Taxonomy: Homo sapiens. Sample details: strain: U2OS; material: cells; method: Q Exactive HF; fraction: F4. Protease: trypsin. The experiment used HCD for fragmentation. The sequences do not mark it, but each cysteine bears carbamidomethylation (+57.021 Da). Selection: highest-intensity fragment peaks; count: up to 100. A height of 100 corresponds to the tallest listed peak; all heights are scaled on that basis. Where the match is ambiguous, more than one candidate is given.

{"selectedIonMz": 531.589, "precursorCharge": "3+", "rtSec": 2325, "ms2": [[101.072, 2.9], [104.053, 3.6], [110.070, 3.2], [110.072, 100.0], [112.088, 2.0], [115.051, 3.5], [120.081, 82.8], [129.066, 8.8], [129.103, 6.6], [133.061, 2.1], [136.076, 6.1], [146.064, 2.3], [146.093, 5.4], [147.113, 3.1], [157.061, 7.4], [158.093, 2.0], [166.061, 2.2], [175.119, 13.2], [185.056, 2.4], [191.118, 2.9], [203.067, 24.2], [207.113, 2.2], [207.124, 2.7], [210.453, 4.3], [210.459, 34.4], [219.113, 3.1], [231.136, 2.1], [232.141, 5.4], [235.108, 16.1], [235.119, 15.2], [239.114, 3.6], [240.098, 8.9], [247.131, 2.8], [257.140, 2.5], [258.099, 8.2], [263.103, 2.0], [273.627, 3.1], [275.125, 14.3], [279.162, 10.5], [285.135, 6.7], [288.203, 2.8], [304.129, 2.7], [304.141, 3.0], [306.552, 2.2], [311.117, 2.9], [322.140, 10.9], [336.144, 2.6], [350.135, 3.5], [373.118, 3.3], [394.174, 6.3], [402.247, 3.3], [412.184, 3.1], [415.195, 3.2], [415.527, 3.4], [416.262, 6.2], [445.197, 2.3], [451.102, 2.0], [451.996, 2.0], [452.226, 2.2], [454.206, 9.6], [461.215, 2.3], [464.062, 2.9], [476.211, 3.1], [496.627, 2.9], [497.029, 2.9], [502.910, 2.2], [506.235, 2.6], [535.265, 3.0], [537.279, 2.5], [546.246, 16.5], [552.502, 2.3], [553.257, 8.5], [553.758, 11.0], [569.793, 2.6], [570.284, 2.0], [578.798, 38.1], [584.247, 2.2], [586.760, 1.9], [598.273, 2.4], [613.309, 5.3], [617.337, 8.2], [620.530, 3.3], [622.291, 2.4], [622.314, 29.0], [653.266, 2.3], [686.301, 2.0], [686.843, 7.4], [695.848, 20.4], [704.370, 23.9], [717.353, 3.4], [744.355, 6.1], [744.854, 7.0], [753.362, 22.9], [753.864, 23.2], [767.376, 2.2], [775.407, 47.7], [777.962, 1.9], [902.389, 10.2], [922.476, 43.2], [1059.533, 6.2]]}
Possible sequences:
#1 SN[Deamidated]FSPHFASSNQLR: 99%
Modified residues: deamidation on N2
Chemical formula: C69H101N21O23
Calculated monoisotopic mass: 1591.7379 Da
Bonds covered: 12 of 13
Protein match: Highly divergent homeobox (HDX, Q7Z353)
Protein positions: 395-408
Taxon: Homo sapiens
Neutral mass: 1591.745 Da
Order taken from the database: S10-N11
Marked peaks: Imm-Q 101.07 | Imm-H 110.07 | Imm-R-NH3 112.09 | Imm-F 120.08 | y1-NH3+ 158.09 | y1+ 175.12 | b2-H2O+ 185.06 | internal-FA-CO 191.12 | b2+ 203.07 | internal-FS-CO 207.11 | internal-PH-CO 207.12 | internal-FA 219.11 | internal-FS 235.11 | internal-PH 235.12 | y4-NH3++ 257.14 | internal-N[Deamidated]F 263.10 | internal-HF 285.14 | y2+ 288.20 | a3+ 322.14 | b6++ 336.14 | b3+ 350.14 | y3+ 416.26 | b8++ 445.20 | y10-H2O++ 569.79 | y10-NH3++ 570.28 | y10++ 578.80 | y11-H2O++ 613.31 | y5+ 617.34 | y11++ 622.31 | y12-H2O++ 686.84 | y12++ 695.85 | y6+ 704.37 | y13-H2O++ 744.36 | y13-NH3++ 744.85 | y13++ 753.36 | y13++ 13C 753.86 | y7+ 775.41 | y8+ 922.48 | y9+ 1059.53